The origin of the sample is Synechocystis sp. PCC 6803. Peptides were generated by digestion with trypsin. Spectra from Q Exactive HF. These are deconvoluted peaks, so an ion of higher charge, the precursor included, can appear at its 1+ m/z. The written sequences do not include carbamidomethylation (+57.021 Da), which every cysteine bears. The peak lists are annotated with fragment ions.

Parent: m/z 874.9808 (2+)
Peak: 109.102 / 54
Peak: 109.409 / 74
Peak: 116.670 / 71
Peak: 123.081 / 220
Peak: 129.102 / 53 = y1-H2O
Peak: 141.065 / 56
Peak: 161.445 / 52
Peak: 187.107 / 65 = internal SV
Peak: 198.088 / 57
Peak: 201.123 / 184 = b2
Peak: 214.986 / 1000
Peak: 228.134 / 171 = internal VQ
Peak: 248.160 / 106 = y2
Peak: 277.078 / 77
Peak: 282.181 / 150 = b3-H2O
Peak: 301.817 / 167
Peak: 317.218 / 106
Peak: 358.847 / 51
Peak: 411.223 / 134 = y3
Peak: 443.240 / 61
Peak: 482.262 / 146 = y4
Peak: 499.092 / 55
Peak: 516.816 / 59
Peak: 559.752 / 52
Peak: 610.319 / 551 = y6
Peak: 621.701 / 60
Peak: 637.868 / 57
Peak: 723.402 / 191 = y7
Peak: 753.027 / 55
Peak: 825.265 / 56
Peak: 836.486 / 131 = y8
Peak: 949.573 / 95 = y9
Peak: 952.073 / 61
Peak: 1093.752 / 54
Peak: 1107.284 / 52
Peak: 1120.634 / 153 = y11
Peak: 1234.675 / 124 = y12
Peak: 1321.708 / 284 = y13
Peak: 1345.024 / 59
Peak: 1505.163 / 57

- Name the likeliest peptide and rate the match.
  ISVQSNGNLLIGAAYTK, near certain, 99%

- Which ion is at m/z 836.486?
  The m/z 836.486 peak is y8, meaning the last 8 residues (LIGAAYTK), charge 1+.

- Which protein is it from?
  Sll0822 protein (sll0822, Q55432), residues 82 to 98.

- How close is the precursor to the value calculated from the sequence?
  The error is +0.1 ppm relative to the theoretical m/z of 874.9807.

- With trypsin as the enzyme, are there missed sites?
  Count: 0.